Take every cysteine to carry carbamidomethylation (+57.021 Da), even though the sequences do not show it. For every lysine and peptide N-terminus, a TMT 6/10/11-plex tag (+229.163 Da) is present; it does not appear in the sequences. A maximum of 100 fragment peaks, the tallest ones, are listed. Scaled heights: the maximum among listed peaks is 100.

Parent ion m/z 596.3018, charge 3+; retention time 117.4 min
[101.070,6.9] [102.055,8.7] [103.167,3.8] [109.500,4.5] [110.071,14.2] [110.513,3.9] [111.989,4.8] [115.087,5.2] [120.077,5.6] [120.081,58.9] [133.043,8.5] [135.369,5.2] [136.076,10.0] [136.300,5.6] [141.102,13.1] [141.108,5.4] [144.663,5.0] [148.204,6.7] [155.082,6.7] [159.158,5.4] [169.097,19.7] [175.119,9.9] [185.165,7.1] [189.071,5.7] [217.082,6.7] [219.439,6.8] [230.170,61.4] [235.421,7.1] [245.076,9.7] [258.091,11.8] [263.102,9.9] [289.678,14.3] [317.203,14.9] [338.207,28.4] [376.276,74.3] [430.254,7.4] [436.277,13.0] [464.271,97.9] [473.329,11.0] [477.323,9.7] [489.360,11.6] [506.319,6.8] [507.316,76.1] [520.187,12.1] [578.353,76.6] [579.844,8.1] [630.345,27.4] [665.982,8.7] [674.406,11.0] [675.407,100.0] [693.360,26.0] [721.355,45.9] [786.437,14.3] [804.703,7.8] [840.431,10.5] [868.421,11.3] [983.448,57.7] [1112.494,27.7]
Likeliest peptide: SFPCFDEPAMK (0.99)
Modified residues: only the fixed ones; Explained intensity: 79%; Measured neutral mass: 1785.884 Da; Residues the ladder does not order: P3-C4
Labelled peaks: 102.055 E immonium | 120.081 F immonium | 133.043 C(cam) immonium | 141.102 int PA-CO | 169.097 int PA | 217.082 int DE-CO | 230.170 whole tag | 245.076 int DE | 258.091 int PC | 263.102 int FD | 289.678 y3^2+ | 317.203 b1 | 338.207 y4^2+ | 376.276 y1 | 436.277 a2 | 464.271 b2 | 507.316 y2 | 520.187 int PCFD | 578.353 y3 | 675.407 y4 | 693.360 a4 | 721.355 b4 | 786.437 y5-H2O | 840.431 a5 | 868.421 b5 | 983.448 b6 | 1112.494 b7

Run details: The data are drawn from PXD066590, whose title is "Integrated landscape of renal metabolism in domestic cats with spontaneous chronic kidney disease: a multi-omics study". Organism: Felis catus. Digestion enzyme: trypsin. The spectra were recorded on Orbitrap Fusion Lumos.